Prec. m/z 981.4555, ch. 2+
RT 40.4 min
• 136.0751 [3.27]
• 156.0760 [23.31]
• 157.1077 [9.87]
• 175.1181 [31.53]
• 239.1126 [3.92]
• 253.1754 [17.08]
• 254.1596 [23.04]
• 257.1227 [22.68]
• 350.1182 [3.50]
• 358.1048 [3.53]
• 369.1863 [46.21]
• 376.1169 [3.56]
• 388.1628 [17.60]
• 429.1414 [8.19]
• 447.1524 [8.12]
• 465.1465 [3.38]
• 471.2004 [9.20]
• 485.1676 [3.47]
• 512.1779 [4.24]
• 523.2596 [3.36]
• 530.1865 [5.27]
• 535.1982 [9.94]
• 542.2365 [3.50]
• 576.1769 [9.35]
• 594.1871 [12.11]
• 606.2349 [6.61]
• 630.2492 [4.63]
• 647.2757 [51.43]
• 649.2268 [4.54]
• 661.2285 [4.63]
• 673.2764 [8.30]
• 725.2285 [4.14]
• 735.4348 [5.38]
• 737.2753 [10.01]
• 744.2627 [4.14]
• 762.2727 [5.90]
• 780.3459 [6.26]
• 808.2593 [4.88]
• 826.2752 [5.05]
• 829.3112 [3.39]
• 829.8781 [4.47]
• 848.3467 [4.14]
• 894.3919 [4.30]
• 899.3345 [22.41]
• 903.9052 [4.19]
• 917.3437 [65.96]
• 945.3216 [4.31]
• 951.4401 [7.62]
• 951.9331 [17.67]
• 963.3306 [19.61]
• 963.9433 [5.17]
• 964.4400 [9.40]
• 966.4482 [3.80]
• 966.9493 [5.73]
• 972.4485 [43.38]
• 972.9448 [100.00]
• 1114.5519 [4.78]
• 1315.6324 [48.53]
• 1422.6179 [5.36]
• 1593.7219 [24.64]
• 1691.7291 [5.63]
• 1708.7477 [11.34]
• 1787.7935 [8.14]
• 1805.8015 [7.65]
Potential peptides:
1. RPDYDGGSPNLSYHVER (very strong)
Modified residues: none; Molecular formula: C84H124N26O29; Calculated mass: 1960.9028 Da; Explained intensity: 55%; Bonds covered: 9 of 16; Organism: Mus musculus; Measured neutral mass: 1960.896 Da; Stretches of unproven order: Y4-D5, G6-S8, P9-Y13
Matched peaks: immonium Y = 136.0751 | y1-H2O = 157.1077 | y1 = 175.1181 | b2 = 254.1596 | b3 = 369.1863 | internal SYH = 388.1628 | y4-NH3 = 523.2596 | b5-NH3 = 630.2492 | b5 = 647.2757 | b14++ = 780.3459 | b15++ = 829.8781 | b8 = 848.3467 | b16++ = 894.3919 | p-H2O++ = 972.4485 | p-NH3++ = 972.9448 | y9 = 1114.5519 | y12 = 1315.6324 | b13 = 1422.6179 | y14 = 1593.7219 | y15-NH3 = 1691.7291 | y15 = 1708.7477 | b16 = 1787.7935 | y16 = 1805.8015

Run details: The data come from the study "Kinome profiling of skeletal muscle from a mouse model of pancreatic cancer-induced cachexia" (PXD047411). The sample was taken from Mus musculus. Experimental condition: strain: C57BL/6J; material: quadriceps muscle; extract: multiplexed kinase inhibitor bead enrichment. Digestion enzyme: trypsin. Fragmentation was carried out by HCD, with Q Exactive HF as the instrument.